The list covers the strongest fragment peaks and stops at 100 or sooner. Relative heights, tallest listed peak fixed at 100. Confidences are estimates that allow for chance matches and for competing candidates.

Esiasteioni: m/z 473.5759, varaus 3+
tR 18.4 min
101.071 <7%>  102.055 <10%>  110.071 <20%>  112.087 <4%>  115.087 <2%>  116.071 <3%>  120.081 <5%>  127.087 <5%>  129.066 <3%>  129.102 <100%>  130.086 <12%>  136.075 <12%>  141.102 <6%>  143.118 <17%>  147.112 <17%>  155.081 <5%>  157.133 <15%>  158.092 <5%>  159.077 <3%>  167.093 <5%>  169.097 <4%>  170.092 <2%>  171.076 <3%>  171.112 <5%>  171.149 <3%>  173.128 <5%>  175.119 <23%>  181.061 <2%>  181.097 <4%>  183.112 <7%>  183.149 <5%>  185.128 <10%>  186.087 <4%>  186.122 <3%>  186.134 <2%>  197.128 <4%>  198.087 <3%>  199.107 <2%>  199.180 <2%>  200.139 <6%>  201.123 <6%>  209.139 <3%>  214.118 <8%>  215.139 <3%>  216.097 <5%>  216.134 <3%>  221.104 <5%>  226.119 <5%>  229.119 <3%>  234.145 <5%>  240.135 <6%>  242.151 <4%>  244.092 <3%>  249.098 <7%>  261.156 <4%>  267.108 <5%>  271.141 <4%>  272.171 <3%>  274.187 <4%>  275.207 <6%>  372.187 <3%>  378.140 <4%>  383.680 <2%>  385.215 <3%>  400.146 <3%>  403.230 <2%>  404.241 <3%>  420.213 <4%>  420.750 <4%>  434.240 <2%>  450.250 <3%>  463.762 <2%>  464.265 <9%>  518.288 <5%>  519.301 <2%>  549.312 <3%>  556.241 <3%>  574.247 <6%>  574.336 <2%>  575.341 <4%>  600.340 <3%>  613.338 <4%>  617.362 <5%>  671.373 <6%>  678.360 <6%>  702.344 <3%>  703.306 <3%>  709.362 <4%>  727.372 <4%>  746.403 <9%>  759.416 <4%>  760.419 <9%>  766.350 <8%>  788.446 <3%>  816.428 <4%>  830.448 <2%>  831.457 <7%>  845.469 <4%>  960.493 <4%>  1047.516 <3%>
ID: [Carbamidomethyl]-VGGTSDVEVNEKK
How sure: favoured, 70%
Peak assignments: 102.055 -> Imm-E, 129.102 -> a1, 130.086 -> y1-NH3, 147.112 -> y1, 186.122 -> a2, 198.087 -> GGT-H2O internal, 214.118 -> b2, 216.097 -> GGT internal, 271.141 -> b3, 275.207 -> y2, 372.187 -> b4, 518.288 -> y4, 556.241 -> b6-H2O, 574.247 -> b6, 600.340 -> y5-NH3, 617.362 -> y5, 746.403 -> y6, 845.469 -> y7, 960.493 -> y8

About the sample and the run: Source species: Homo sapiens. The sample: strain: UM-UC-3; material: cultured cells; genotype: empty vector control; health: urothelial carcinoma; medium: DMEM GlutaMAX with 10% fetal calf serum. Protease: trypsin. Instrument and fragmentation method: Q Exactive, HCD.